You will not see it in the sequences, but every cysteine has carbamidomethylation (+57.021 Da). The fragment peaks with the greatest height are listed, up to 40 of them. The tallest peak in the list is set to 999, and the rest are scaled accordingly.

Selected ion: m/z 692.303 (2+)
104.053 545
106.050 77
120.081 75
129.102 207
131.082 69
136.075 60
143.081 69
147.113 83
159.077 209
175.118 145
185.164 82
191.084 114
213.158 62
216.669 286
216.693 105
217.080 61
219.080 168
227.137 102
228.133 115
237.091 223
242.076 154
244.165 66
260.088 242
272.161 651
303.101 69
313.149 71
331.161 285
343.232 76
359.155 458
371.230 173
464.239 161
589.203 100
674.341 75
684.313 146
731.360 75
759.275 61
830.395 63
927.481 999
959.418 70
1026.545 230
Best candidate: SALVSEDQETSMS
Probability: 99%
Modifications: none
Elemental formula: C54H90N14O26S
Protein match: Caytaxin (ATCAY, Q86WG3)
Position in protein: 359-371
Protein's organism: Homo sapiens
Peaks accounted for:
mz,ion
272.161,b3+
104.053,imm M
359.155,QET internal
237.091,y2+
159.077,b2+
371.230,b4+
219.080,y2-H2O+
684.313,b7-H2O+
106.050,y1+
343.232,a4+
131.082,a2+
244.165,a3+
830.395,b8+

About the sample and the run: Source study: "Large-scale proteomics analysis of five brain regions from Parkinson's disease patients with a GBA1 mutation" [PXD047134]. This sample is of Homo sapiens origin. Recorded for this sample: material: brain tissue; clinical group: idiopathic Parkinson's disease. The digesting enzyme was trypsin. Tandem mass spectra were obtained on Q Exactive HF by means of HCD fragmentation.